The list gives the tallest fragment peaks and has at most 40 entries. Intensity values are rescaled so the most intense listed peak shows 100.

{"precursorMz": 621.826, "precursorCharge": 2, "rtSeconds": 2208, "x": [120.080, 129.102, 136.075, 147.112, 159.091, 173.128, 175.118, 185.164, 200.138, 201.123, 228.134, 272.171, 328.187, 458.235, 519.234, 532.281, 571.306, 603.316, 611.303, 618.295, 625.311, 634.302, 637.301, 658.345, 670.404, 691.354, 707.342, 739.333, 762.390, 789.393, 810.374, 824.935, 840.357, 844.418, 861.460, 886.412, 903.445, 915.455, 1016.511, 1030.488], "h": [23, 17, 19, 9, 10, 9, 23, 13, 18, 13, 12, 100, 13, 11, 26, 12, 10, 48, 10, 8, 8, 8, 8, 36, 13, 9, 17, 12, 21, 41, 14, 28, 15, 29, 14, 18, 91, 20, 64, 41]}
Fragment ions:
y(1)	175.12
y(2)	272.17
y(4)	458.24
y(5)	571.31
y(6)	658.35
y(7)	844.42
y(8)	915.46
y(9)	1030.49
b(3)	328.19
a(2)	185.16
W immonium	159.09
Rank 1: VLDAWSLADPR
Match confidence: 0.99
Alternatives: none close
Calculated mass: 1241.6404 Da | Intensity explained: 34% | Cleavages seen: 8 of 10 | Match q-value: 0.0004 | Measured neutral mass: 1241.637 Da

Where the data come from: The origin of the sample is Polytomella sp. SAG 198.80. Recorded for this sample: strain: SAG 198.80; material: cells; medium: HBP medium with butyrate (1 gC/L); time: exponential growth phase. Proteins were subjected to digestion with trypsin. The instrument in this experiment was Q Exactive HF.